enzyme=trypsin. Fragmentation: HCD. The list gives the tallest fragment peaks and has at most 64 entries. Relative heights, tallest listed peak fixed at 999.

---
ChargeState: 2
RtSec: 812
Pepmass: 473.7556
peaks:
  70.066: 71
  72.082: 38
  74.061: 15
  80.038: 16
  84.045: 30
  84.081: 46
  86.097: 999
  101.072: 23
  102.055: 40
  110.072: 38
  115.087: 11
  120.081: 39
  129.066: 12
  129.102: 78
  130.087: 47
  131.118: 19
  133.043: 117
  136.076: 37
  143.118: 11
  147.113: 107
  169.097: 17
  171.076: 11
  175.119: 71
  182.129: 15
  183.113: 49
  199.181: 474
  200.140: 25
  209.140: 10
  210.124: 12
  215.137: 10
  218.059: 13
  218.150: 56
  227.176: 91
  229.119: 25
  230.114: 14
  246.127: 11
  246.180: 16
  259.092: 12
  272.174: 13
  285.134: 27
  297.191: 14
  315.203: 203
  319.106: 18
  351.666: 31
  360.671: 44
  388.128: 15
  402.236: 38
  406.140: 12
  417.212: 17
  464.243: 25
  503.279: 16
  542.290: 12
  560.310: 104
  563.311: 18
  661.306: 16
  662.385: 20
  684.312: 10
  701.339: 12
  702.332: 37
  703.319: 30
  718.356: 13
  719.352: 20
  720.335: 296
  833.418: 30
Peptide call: LLC[Carbamidomethyl]GTSPAK
Certainty: very strong, 99%
Formula: C40H71N11O13S; Calculated mass: 945.4954 Da; Precursor mass error: +1.4 ppm; Intensity explained: 78%; Bond coverage: 8 of 8; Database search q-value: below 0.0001; Order not shown by the fragments: none
Interpreted peaks: {"86.097": "imm. L/I", "199.181": "a2", "720.335": "y7", "315.203": "y3", "133.043": "imm. C(cam)", "147.113": "y1", "560.310": "y6", "227.176": "b2", "129.102": "y1-H2O", "70.066": "imm. P", "218.150": "y2", "130.087": "y1-NH3", "84.081": "imm. K-NH3", "360.671": "y7 2+", "402.236": "y4", "351.666": "y7-H2O 2+", "833.418": "y8", "200.140": "y2-H2O", "319.106": "int. C[Carbamidomethyl]GT", "417.212": "y8 2+", "169.097": "int. PA", "503.279": "y5", "74.061": "imm. T", "297.191": "y3-H2O", "218.059": "int. C[Carbamidomethyl]G", "542.290": "y6-H2O", "406.140": "int. C[Carbamidomethyl]GTS"}